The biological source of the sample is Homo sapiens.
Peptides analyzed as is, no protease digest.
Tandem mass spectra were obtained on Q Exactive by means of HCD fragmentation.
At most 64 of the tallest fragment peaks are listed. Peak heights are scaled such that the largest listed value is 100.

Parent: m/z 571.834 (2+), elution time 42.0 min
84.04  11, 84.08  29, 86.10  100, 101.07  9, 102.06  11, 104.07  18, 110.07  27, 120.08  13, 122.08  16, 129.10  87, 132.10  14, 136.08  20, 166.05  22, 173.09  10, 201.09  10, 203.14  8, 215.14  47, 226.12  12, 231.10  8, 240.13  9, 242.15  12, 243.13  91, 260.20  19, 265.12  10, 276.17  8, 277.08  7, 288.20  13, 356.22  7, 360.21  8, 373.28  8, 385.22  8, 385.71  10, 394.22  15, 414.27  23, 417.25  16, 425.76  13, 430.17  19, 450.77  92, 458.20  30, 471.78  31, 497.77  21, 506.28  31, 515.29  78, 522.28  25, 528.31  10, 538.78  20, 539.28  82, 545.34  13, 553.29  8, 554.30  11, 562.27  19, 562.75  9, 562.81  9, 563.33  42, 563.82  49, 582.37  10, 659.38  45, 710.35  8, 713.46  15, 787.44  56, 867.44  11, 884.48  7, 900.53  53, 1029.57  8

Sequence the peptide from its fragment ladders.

A neutral mass of 1141.653 Da follows from the precursor at m/z 571.834 with charge 2+.

Beginning at water plus a proton (19.018), read the y ions from the C-terminus:
y1 132.10: +113.08 = L/I
y2 288.20: +156.10 = R
y3 417.25: +129.05 = E
y4 545.34: +128.09 = K
y5 659.38: +114.04 = N
y6 787.44: +128.06 = Q
y7 900.53: +113.09 = L/I
y8 1029.57: +129.04 = E
Subtracting the last y ion from MH+: 113.09 = L/I

b ladder from the N-terminus, baseline proton = 1.007:
b2 243.13: +242.12 = possibly E + L/I, or K + N (order not shown)
b3 356.22: +113.09 = L/I

The matching sequence is LEIQNKERL, which has a calculated mass of 1141.646 Da. The mass differences alone cannot distinguish L from I.

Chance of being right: 90%
Ion assignments:
ion	m/z
Imm-E-H2O	84.04
Imm-K-NH3	84.08
Imm-L/I	86.10
Imm-Q	101.07
Imm-E	102.06
y1	132.10
a2	215.14
IQ internal	242.15
b2	243.13
y2	288.20
b3	356.22
y6-H2O++	385.22
y6-NH3++	385.71
y6++	394.22
y3	417.25
y7++	450.77
b8-NH3++	497.77
b8++	506.28
y8++	515.29
y4	545.34
y5	659.38
y6	787.44
y7	900.53
y8	1029.57